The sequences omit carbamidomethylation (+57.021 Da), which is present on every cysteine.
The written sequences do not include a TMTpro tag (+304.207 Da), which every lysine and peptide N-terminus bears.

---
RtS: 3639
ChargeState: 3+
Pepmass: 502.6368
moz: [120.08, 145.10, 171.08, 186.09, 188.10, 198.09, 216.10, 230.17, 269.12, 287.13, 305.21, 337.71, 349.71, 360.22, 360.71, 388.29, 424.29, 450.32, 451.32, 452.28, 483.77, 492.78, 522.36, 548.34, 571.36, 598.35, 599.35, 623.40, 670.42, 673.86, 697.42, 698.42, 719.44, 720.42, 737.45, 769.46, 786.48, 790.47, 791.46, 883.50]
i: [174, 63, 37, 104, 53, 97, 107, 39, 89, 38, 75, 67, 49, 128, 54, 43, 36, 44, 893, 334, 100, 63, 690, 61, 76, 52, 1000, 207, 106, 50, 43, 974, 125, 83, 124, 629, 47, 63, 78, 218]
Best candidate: FFVANTAK - confident, 99%
Chemical formula: C59[13C]14H114N12[15N]4O17 | Monoisotopic mass: 1504.8899 Da | Precursor mass error: -0.9 ppm | Share of listed intensity explained: 90% | Cleavages seen: 7 of 7 | Protein: Succinate--CoA ligase [GDP-forming] subunit beta, mitochondrial (Suclg2, Q9Z2I8) | Taxon: Mus musculus | Neutral mass: 1504.889 Da | Order taken from the database: none
Ions assigned:
120.08  imm(F)
186.09  int(AN)
188.10  int(NT-CO)
198.09  int(NT-H2O)
216.10  int(NT)
269.12  int(ANT-H2O)
287.13  int(ANT)
305.21  whole tag
360.22  y(4)-H2O++
360.71  y(4)-NH3++
424.29  a(1)
451.32  y(1)
452.28  b(1)
522.36  y(2)
571.36  a(2)
599.35  b(2)
623.40  y(3)
670.42  a(3)
698.42  b(3)
719.44  y(4)-H2O
720.42  y(4)-NH3
737.45  y(4)
769.46  b(4)
790.47  y(5)-H2O
791.46  y(5)-NH3
883.50  b(5)

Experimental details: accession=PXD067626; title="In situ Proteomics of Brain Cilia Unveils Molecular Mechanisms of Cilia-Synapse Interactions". This sample is of Mus musculus origin. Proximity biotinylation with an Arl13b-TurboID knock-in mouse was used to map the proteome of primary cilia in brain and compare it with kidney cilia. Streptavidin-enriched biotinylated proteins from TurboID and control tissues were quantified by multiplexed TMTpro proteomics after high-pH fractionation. Experimental condition: extract: streptavidin-enriched biotinylated proteins; fraction: fraction 11. The proteins underwent trypsin digestion. The data were collected using HCD fragmentation.